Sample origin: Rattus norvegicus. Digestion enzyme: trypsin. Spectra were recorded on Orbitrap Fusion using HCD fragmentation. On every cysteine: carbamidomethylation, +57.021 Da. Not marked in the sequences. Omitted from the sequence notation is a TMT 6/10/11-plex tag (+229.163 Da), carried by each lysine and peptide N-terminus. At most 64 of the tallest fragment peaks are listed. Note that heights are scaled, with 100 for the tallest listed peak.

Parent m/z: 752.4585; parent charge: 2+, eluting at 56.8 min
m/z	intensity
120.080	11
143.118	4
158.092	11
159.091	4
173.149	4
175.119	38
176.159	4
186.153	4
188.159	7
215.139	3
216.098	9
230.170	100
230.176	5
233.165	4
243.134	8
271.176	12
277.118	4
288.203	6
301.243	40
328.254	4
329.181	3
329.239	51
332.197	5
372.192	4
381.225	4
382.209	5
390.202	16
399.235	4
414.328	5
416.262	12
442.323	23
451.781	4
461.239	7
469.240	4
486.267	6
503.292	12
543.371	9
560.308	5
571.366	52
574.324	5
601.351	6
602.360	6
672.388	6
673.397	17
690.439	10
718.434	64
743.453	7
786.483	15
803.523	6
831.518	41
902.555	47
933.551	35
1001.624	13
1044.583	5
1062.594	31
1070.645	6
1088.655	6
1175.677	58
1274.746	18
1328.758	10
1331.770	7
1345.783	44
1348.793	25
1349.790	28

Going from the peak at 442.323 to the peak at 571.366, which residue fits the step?
Here the gap is 129.043, a match for glutamate (E) with its residue mass of 129.043.

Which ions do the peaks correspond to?
175.119 y1
288.203 y2
416.262 y3
503.292 y4
602.360 y5
673.397 y6
786.483 y7
933.551 y8
1062.594 y9
1175.677 y10
329.239 b1
442.323 b2
571.366 b3
718.434 b4
831.518 b5
902.555 b6
1001.624 b7
1088.655 b8
158.092 y1-NH3
271.176 y2-NH3
399.235 y3-NH3
486.267 y4-NH3
1044.583 y9-H2O
1070.645 b8-H2O
301.243 a1
414.328 a2
543.371 a3
690.439 a4
803.523 a5
743.453 p-H2O^2
215.139 int LE-CO
216.098 int SQ
243.134 int LE
277.118 int EF
329.181 int SQL
332.197 int FIA
372.192 int LEF-H2O
390.202 int LEF
461.239 int EFIA
120.080 Imm-F
230.170 intact tag

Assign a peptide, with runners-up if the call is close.
VLEFIAVSQLR - 99%

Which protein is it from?
Lon protease homolog, mitochondrial (Lonp1, Q924S5), residues 491 to 501.